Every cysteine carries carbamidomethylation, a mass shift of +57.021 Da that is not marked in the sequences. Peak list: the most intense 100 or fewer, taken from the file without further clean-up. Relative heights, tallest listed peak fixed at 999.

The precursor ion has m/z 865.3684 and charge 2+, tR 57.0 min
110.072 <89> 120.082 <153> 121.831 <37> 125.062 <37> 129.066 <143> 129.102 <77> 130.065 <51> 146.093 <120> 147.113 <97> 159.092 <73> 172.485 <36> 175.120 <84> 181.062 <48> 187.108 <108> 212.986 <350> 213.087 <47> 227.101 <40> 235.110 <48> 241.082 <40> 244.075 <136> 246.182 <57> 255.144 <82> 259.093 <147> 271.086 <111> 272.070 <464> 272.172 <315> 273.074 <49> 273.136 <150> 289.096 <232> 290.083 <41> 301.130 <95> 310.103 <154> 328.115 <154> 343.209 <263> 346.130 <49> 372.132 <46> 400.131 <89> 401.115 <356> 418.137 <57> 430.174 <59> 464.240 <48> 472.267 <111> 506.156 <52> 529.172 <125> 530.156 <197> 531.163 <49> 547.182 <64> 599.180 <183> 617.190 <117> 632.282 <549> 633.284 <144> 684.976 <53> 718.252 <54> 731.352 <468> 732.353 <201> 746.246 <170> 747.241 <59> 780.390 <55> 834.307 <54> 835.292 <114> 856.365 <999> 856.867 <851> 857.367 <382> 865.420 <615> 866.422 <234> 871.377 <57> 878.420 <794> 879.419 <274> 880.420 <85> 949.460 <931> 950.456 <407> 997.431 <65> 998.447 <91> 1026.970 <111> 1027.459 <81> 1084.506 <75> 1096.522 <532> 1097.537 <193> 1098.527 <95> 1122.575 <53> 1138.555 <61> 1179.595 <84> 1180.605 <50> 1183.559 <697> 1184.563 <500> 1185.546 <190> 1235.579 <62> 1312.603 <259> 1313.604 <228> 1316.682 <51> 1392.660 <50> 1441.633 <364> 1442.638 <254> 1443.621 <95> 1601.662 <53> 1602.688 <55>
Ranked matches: {"QCEESFAFVCEAPR": 0.99}
Modifications: only the fixed ones | Molecular formula: C73H108N20O25S2 | Error: -0.8 ppm | Explained intensity: 70% | Backbone bonds with an ion: 12 of 13 | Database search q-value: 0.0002 | Protein match: C-type mannose receptor 2 isoform X1 (LOC100537272, A0AC58IBQ2) | Observed mass: 1728.722 Da | Order not fixed by the main ion series: C10-E11
Explained peaks:
120.08: imm(F)
175.12: y(1)
235.11: internal-SF
241.08: internal-EE-H2O
255.14: y(2)-NH3
259.09: internal-EE
271.09: b(2)-H2O
272.07: b(2)-NH3
272.17: y(2)
273.07: b(2)-NH3 isotope
289.10: b(2)
290.08: internal-CE
343.21: y(3)
400.13: b(3)-H2O
401.12: b(3)-NH3
418.14: b(3)
506.16: internal-CEES
529.17: b(4)-H2O
530.16: b(4)-NH3
531.16: b(4)-NH3 isotope
547.18: b(4)
617.19: b(5)-NH3
632.28: y(5)
633.28: y(5) isotope
731.35: y(6)
732.35: y(6) isotope
834.31: b(7)-H2O
835.29: b(7)-NH3
856.37: prec-H2O(2+)
856.87: prec-H2O(2+) isotope
857.37: prec-H2O(2+) 2nd isotope
878.42: y(7)
879.42: y(7) isotope
880.42: y(7) 2nd isotope
949.46: y(8)
950.46: y(8) isotope
1096.52: y(9)
1183.56: y(10)
1184.56: y(10) isotope
1312.60: y(11)
1313.60: y(11) isotope
1441.63: y(12)
1442.64: y(12) isotope
1601.66: y(13)

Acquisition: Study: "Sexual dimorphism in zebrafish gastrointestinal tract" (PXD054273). The biological source of the sample is Danio rerio. Experimental condition: material: gastrointestinal tract. Peptides were generated by digestion with trypsin. Note that the data were acquired on Q Exactive HF with HCD fragmentation.